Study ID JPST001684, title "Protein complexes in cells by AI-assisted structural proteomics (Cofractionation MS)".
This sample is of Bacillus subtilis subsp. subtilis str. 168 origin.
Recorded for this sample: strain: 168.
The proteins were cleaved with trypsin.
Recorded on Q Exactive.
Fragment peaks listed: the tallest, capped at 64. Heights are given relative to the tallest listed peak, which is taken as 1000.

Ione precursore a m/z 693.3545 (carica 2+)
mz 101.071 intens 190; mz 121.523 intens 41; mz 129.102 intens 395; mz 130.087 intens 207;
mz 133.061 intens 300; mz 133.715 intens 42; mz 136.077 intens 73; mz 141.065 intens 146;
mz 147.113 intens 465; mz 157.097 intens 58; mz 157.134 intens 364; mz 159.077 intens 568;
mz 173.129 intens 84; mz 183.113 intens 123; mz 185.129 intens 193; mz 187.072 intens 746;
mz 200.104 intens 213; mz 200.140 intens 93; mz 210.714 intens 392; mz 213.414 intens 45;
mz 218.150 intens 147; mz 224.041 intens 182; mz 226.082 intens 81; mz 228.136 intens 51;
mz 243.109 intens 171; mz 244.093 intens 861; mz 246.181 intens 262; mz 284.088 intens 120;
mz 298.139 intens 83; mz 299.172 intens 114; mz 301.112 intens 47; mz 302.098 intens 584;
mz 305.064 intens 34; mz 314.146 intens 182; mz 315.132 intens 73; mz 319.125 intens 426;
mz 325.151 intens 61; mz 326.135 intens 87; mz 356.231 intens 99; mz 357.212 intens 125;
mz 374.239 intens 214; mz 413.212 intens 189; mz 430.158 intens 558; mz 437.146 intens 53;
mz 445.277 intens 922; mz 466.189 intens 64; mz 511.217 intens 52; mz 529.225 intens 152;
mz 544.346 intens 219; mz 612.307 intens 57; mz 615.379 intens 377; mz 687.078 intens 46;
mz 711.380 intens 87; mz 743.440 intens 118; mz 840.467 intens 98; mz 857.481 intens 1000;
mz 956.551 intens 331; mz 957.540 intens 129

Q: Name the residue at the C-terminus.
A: Lysine, written K.

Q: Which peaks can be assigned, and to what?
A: 101.07 is Q immonium; 129.10 is y1-H2O; 130.09 is y1-NH3; 147.11 is y1; 159.08 is a2; 187.07 is b2; 200.10 is int QA; 200.14 is int QV-CO; 228.14 is int QV; 243.11 is int NQ; 244.09 is int DQ; 246.18 is y2; 284.09 is b3-H2O; 299.17 is int QAV; 302.10 is b3; 314.15 is int NQA; 315.13 is int ADQ; 356.23 is y3-H2O; 357.21 is y3-NH3; 374.24 is y3; 413.21 is int VNQA; 430.16 is b4; 445.28 is y4; 511.22 is b5-H2O; 529.23 is b5; 544.35 is y5; 615.38 is y6; 743.44 is y7; 857.48 is y8; 956.55 is y9

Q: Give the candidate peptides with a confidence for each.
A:
1. DADQVNQAVAQVK (very high)